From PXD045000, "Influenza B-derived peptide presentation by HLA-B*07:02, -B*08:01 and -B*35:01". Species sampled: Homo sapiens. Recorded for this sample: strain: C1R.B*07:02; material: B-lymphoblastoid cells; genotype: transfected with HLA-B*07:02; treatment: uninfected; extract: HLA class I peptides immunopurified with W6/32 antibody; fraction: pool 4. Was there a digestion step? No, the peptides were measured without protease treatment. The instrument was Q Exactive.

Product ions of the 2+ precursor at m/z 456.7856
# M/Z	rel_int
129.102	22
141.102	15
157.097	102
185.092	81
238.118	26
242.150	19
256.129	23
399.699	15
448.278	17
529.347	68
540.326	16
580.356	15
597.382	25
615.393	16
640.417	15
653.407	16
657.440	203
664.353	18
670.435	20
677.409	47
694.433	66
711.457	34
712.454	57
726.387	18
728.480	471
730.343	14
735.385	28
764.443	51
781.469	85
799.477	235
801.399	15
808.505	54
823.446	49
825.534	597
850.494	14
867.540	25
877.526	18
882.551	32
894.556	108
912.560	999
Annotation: 529.347: y4 | 657.440: y5 | 728.480: y6 | 825.534: y7 | 185.092: b2 | 256.129: b3 | 540.326: b5 | 653.407: b6 | 781.469: b7 | 242.150: y2-H2O | 640.417: y5-NH3 | 711.457: y6-NH3 | 808.505: y7-NH3 | 238.118: b3-H2O | 764.443: b7-NH3 | 157.097: a2 | 912.560: precursor | 694.433: int. PAKRLQ
Putative peptide: SPAKRLQL (confidence 99%)
Theoretical neutral mass: 911.5553 Da
Cleavages seen: 7 of 7
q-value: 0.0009
From protein: Interleukin-21 receptor (IL21R, Q9HBE5)
Residues: 324-331
Precursor neutral mass: 911.557 Da